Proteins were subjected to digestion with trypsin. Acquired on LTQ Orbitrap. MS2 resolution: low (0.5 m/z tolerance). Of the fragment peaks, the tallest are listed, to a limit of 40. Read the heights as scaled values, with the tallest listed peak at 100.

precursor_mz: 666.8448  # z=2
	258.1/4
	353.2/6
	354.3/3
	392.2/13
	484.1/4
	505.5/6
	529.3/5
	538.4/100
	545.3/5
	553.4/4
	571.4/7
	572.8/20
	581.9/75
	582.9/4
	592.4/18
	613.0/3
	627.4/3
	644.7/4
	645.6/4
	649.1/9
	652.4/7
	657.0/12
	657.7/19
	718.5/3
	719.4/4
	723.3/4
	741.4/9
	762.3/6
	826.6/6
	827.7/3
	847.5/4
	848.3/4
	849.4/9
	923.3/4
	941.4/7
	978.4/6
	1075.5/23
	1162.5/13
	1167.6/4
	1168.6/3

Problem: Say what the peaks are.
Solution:
- y3, 392.2
- y5, 592.4
- y7, 762.3
- y8, 849.4
- y9, 978.4
- y10, 1075.5
- y10²⁺, 538.4
- y11, 1162.5
- y11²⁺, 581.9
- b3, 258.1
- b5, 484.1
- b8, 741.4
- b10, 941.4
- y11-H2O²⁺, 572.8
- b8-H2O, 723.3
- precursor-H2O²⁺, 657.7

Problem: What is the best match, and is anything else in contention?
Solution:
1. GISPESVASINMK (confidence 99%)

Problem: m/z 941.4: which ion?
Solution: That peak, m/z 941.4, is b10: the first 10 residues (GISPESVASI), charge 1+.

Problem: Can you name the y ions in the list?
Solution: y3, y5, y7, y8, y9, y10 and y11.

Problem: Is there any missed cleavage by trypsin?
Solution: No.